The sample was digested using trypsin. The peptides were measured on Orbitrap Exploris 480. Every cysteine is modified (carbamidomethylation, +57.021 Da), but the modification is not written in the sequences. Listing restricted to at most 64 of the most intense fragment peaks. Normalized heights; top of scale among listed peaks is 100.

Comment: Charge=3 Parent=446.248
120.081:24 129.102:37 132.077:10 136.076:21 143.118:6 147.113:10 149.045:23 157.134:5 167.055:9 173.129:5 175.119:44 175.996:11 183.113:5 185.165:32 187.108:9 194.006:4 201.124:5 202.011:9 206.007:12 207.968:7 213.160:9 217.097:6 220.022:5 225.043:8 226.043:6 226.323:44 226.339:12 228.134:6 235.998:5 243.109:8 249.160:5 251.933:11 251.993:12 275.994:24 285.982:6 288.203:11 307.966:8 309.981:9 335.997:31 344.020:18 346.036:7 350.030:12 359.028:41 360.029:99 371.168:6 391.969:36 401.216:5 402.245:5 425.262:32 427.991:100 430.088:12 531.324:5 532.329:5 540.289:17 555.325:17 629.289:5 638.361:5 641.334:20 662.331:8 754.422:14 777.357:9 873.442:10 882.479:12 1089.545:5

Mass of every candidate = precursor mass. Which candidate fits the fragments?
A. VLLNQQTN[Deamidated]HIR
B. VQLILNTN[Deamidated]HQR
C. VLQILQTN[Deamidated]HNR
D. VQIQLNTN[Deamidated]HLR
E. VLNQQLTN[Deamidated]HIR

It's E: VLNQQLTN[Deamidated]HIR. Matched b and y ions per candidate: 6 for A, 2 for B, 2 for C, 6 for D and 8 for E.

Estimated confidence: almost certain, 99%
Assignments: {"175.119": "y1", "185.165": "a2", "213.160": "b2", "288.203": "y2", "425.262": "y3", "540.289": "y4", "641.334": "y5", "754.422": "y6", "882.479": "y7"}